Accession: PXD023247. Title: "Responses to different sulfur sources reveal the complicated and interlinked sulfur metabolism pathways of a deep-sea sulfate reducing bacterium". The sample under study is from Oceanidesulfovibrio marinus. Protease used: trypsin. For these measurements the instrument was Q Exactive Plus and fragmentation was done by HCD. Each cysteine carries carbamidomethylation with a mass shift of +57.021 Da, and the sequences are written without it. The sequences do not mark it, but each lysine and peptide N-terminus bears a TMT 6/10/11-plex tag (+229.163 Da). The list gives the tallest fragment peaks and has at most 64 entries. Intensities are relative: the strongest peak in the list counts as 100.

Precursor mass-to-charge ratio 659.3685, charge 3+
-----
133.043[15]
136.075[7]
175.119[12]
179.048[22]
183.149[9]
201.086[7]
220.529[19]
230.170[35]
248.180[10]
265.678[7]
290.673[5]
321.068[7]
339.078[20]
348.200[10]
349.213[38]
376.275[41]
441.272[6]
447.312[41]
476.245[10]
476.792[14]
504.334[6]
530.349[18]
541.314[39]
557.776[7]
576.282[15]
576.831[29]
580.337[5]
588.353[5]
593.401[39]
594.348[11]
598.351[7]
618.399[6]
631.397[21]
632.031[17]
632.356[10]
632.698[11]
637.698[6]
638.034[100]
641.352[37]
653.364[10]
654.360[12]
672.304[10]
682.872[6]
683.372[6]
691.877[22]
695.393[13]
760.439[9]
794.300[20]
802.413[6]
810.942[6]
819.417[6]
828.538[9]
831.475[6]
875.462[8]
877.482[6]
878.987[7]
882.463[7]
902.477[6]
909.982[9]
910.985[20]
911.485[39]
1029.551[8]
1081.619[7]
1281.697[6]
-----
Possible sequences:
1. VRPDALAEAETM(ox)AK: 99%
Mods: oxidation on M12
Elemental formula: C79[13C]8H148N20[15N]2O27S
Calculated mass: 1975.0814 Da
Explained intensity: 53%
From protein: tRNA uridine 5-carboxymethylaminomethyl modification enzyme MnmG (mnmG, A0ABX6NBS9)
Organism: Oceanidesulfovibrio marinus
Order not fixed by the main ion series: V1-D4, A5-L6
Assignments: tag ion at 230.170, y4++ at 348.200, b4++ at 349.213, y1 at 376.275, b6++ at 441.272, y2 at 447.312, b7++ at 476.792, y3-CH4SO at 530.349, b8++ at 541.314, b9++ at 576.831, y3 at 594.348, y4-CH4SO at 631.397, precursor-CH4SO+++ at 638.034, b10++ at 641.352, precursor-H2O+++ at 653.364, b11-H2O++ at 682.872, b11-H2O++ isotope at 683.372, b11++ at 691.877, y4 at 695.393, y5-CH4SO at 760.439, y6-CH4SO at 831.475, b8 at 1081.619, b10 at 1281.697